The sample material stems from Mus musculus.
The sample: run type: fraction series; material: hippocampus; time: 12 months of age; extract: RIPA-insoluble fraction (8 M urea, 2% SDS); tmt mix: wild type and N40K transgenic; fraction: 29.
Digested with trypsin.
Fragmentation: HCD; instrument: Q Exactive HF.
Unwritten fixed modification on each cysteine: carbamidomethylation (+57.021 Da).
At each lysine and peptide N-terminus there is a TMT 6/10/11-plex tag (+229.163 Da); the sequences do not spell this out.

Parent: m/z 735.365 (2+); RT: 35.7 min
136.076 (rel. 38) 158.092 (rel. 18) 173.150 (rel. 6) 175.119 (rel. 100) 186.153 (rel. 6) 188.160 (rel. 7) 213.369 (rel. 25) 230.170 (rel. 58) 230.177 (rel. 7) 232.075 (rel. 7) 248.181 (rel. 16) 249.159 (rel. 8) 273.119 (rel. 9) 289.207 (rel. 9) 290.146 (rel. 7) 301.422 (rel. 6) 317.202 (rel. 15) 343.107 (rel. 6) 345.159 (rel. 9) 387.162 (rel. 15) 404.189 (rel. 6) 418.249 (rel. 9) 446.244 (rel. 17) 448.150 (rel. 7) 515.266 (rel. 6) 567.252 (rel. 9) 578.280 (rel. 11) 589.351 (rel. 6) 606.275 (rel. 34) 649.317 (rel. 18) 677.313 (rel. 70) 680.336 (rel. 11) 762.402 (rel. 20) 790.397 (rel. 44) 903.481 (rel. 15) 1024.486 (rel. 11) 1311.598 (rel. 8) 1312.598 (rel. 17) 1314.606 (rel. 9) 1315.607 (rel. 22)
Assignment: SECAILYNDR, probability 0.99
PTMs: only the fixed ones | Molecular formula: C59[13C]4H101N16[15N]O21S | Monoisotopic mass: 1468.7183 Da | Cleavages seen: 9 of 9 | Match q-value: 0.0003 | Protein: Dual specificity calcium/calmodulin-dependent 3',5'-cyclic nucleotide phosphodiesterase 1B (Pde1b, Q01065) | Taxon: Mus musculus
What each peak is:
175.119 y1
290.146 y2
404.189 y3
567.252 y4
680.336 y5
1024.486 y8
317.202 b1
446.244 b2
606.275 b3
677.313 b4
790.397 b5
903.481 b6
158.092 y1-NH3
273.119 y2-NH3
387.162 y3-NH3
289.207 a1
418.249 a2
578.280 a3
649.317 a4
762.402 a5
232.075 int CA
345.159 int CAI
136.076 immonium Y
230.170 intact tag